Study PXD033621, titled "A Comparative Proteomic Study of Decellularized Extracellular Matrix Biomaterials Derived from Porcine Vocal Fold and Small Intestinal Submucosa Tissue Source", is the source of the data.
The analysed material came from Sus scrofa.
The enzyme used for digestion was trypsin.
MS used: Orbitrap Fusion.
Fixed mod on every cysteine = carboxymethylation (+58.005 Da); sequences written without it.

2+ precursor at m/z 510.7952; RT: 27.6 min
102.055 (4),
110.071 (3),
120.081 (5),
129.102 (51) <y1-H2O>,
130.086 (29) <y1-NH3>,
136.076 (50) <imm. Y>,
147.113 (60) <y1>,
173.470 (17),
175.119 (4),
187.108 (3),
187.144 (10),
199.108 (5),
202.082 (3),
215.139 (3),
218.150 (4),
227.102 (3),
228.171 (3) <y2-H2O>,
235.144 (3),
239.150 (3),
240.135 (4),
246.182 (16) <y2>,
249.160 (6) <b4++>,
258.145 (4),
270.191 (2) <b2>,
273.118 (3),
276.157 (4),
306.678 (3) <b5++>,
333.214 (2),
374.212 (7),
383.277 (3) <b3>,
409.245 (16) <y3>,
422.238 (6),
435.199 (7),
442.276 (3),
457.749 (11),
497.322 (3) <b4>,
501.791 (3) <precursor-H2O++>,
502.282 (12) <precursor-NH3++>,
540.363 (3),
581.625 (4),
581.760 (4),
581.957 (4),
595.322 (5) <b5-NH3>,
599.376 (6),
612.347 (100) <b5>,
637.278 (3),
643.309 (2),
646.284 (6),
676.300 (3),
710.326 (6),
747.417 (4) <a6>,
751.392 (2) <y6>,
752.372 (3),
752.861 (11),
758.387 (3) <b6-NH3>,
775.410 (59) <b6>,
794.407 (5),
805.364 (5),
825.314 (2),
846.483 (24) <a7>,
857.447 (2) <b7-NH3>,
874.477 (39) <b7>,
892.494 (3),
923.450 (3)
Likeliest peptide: RLINDYVK
Probability correct: 99%
Mods: none
Formula: C46H77N13O13
Calculated mass: 1019.5764 Da
Backbone bonds with an ion: 6 of 7
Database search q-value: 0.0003
Observed mass: 1019.576 Da